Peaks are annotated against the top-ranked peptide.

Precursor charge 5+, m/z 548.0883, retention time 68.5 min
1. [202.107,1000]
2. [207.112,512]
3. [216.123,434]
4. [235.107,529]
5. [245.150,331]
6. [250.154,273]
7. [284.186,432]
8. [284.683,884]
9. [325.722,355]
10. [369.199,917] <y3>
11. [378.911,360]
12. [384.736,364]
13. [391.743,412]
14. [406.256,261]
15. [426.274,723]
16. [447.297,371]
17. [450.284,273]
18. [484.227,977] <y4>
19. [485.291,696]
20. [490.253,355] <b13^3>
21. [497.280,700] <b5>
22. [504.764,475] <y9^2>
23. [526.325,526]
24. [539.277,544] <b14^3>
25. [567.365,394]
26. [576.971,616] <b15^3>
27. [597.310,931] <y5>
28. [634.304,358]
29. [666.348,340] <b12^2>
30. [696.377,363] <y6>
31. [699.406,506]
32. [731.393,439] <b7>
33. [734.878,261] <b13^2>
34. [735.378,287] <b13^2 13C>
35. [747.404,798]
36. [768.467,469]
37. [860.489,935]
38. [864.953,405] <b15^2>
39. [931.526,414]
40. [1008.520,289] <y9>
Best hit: SRPGVPHPDIQFHFLPSQVIDHGR
How sure: fairly high, 90%
PTMs: none
Molecular formula: C124H186N38O33
Precursor neutral mass: 2735.405 Da
Order taken from the database: S1-V5, P6-H7, P8-F12, P16-Q18, H22-R24

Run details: Sample origin: Mus musculus. Recorded for this sample: strain: C57BL/6; material: jejunum enterocytes. Protein digestion was performed with trypsin. For these spectra the fragmentation method was HCD.